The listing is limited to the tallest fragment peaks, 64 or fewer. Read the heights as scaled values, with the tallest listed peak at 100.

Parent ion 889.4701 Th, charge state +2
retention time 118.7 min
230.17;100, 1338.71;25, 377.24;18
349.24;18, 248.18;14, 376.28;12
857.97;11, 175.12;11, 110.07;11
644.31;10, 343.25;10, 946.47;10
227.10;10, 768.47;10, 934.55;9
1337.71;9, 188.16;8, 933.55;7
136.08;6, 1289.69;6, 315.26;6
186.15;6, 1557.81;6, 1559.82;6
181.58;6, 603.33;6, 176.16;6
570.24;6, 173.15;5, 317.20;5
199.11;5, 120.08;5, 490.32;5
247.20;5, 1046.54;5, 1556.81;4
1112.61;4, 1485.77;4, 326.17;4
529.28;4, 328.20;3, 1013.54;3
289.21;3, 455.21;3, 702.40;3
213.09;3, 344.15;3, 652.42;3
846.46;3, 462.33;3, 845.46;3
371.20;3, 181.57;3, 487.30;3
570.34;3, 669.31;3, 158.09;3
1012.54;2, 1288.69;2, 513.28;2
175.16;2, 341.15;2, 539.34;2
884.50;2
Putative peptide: [+229.1629]-FPEVEDVVM[+15.9949]VNVR
Reliability: near certain, 99%
Theoretical neutral mass: 1776.9283 Da | Mass error: -1.5 ppm | Share of listed intensity explained: 42% | Bonds covered: 6 of 12 | From protein: Eukaryotic translation initiation factor 2 subunit 1 (Eif2s1, Q6ZWX6) | Precursor neutral mass: 1776.926 Da
Peak annotations: y1 = 175.12, y4 = 487.30, b1 = 377.24, b3 = 603.33, b4 = 702.40, b6 = 946.47, y1-NH3 = 158.09, y3-NH3 = 371.20, y5-CH4SO = 570.34, y7-CH4SO = 768.47, y9-CH4SO = 1012.54, y12-CH4SO = 1337.71, a1 = 349.24, Imm-F = 120.08, tag ion = 230.17

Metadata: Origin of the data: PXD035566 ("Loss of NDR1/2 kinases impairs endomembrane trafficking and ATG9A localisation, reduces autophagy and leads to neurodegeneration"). Organism: Mus musculus. Sample details: strain: C57BL/6J background; material: hippocampus; time: postnatal day 20; extract: total proteome (phospho-enrichment flow-through), high-pH reversed-phase fraction; tmt mix: 5 control and 5 Ndr1/2 double knockout hippocampi; fraction: high-pH fraction 4. Enzymatic digestion was performed using trypsin. The spectra come from Orbitrap Eclipse, and fragmentation was by HCD.